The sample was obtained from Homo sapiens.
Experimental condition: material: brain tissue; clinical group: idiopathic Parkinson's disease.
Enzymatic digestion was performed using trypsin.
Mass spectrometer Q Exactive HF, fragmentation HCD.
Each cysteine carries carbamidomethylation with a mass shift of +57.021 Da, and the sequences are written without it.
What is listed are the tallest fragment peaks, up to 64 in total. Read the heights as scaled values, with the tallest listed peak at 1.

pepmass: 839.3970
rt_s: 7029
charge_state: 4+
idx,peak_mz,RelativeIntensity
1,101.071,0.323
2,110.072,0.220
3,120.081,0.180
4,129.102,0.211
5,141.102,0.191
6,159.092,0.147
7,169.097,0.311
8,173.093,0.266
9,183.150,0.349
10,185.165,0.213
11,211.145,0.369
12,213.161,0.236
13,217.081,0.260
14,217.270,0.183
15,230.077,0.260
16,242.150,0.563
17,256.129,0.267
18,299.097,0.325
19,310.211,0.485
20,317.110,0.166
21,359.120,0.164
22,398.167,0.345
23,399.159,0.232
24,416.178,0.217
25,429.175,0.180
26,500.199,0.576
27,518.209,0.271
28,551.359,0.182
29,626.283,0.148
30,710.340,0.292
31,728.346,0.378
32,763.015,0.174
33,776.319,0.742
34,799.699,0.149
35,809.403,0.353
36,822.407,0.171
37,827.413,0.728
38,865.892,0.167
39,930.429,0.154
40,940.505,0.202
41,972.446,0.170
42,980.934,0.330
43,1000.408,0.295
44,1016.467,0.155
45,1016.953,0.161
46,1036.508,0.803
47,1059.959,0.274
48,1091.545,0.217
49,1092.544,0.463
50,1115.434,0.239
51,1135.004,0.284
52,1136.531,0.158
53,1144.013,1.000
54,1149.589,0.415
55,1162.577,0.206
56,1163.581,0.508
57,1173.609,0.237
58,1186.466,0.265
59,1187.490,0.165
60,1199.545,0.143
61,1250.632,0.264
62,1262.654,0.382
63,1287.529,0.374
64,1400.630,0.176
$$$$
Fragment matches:
y4	429.175
y7	776.319
y9	1000.408
y10	1115.434
y11	1186.466
y12	1287.529
y13	1400.630
y16^2	865.892
y18^2	980.934
y19^2	1016.467
y20^2	1059.959
y22^2	1144.013
y22^3	763.015
b5	518.209
b7	728.346
b8	827.413
b9	940.505
y22-H2O^2	1135.004
y23-NH3^2	1199.545
b4-H2O	399.159
b5-H2O	500.199
b7-H2O	710.340
b8-H2O	809.403
a2	173.093
internal-PA-CO	141.102
internal-PA	169.097
internal-PI-CO	183.150
internal-IV-CO	185.165
internal-PI	211.145
internal-IV	213.161
internal-TD	217.081
internal-IQ	242.150
internal-PAS	256.129
internal-PIV	310.211
internal-PIVIQ	551.359
imm(Q)	101.071
imm(H)	110.072
Match: EATDTPIVIQPASATETTQLTADSHPSYHTDG
Probability correct: 0.99
Mods: none
Elemental formula: C142H220N38O56
Calculated monoisotopic mass: 3353.5535 Da
Explained intensity: 63%
Source protein: DnaJ homolog subfamily C member 5 (DNAJC5, Q9H3Z4)
Protein's organism: Homo sapiens
Peptide ends: one end was not made by the enzyme